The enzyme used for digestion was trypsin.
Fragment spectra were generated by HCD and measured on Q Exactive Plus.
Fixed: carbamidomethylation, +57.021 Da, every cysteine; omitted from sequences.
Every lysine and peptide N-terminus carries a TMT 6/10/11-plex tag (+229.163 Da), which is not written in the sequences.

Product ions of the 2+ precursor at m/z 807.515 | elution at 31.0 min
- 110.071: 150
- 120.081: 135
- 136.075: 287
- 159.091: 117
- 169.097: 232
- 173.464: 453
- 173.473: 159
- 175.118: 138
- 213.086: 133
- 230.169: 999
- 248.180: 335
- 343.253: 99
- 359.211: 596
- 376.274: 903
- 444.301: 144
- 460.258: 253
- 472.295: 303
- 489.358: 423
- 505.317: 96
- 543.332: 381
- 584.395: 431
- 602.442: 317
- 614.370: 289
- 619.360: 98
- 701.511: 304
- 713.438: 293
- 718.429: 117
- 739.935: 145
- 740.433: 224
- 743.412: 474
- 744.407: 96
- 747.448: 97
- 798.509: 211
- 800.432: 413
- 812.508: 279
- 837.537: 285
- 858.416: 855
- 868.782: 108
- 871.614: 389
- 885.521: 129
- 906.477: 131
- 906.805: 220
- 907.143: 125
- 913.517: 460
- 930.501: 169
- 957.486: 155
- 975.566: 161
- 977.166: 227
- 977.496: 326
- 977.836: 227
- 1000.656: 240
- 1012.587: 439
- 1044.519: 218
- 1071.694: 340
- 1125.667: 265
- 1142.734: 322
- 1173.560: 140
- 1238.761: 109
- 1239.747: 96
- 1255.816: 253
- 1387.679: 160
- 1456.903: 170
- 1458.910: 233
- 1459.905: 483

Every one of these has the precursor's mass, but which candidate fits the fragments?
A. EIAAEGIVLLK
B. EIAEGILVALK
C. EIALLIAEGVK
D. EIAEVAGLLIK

Chosen: A (EIAAEGIVLLK). b and y ions that find a matching peak: 19 for A, 10 for B, 8 for C and 12 for D.

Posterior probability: 0.99
Assignments: whole tag = 230.17; b1 = 359.21; y1 = 376.27; a2 = 444.30; b2 = 472.30; y2 = 489.36; b3 = 543.33; y3 = 602.44; b4 = 614.37; y4 = 701.51; b5 = 743.41; p-H2O++ = 798.51; b6 = 800.43; y6 = 871.61; a7 = 885.52; b7 = 913.52; y7 = 1000.66; b8 = 1012.59; y8 = 1071.69; b9 = 1125.67; y9 = 1142.73; b10 = 1238.76; y10 = 1255.82
Another precursor seems to contribute: AGLLPVGVVDVEGTFAGHEAVR (3+, m/z 808.11): y1 = 175.12; b4 = 584.40; b7 = 837.54; y10 = 1044.52; y11 = 1173.56